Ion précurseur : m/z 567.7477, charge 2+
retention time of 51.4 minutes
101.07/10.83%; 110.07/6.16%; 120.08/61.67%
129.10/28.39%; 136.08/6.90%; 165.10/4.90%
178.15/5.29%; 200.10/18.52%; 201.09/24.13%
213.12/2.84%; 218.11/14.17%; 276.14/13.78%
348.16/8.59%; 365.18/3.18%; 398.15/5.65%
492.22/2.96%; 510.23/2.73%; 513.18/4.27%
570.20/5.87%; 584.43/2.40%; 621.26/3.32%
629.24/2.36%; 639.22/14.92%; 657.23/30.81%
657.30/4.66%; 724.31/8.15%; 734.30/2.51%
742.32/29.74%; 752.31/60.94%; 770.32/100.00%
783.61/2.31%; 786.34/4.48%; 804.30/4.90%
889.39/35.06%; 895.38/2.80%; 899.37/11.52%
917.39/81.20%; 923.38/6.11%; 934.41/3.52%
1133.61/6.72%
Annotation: 101.07 is Q immonium, 110.07 is H immonium, 120.08 is F immonium, 200.10 is y2-H2O, 201.09 is y2-NH3, 218.11 is y2, 276.14 is internal FQ, 348.16 is y3-NH3, 365.18 is y3, 398.15 is b3, 513.18 is b4, 570.20 is b5, 629.24 is a6, 639.22 is b6-H2O, 657.23 is b6, 742.32 is a7, 752.31 is b7-H2O, 770.32 is b7, 889.39 is a8, 899.37 is b8-H2O, 917.39 is b8
Peptide call: MEHDGSLFQA
Posterior probability: 99%
Modifications: none
Precursor mass error: -0.3 ppm
Matched intensity: 84%
Bond coverage: 6 of 9
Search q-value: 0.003
Organism: Homo sapiens
Precursor neutral mass: 1133.481 Da
Order taken from the database: M1-H3, Q9-A10

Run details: In terms of species, the sample is from Homo sapiens. The sample: strain: HCT116; material: colon cancer cells. Digestion enzyme: none used. MS used: Orbitrap Fusion Lumos.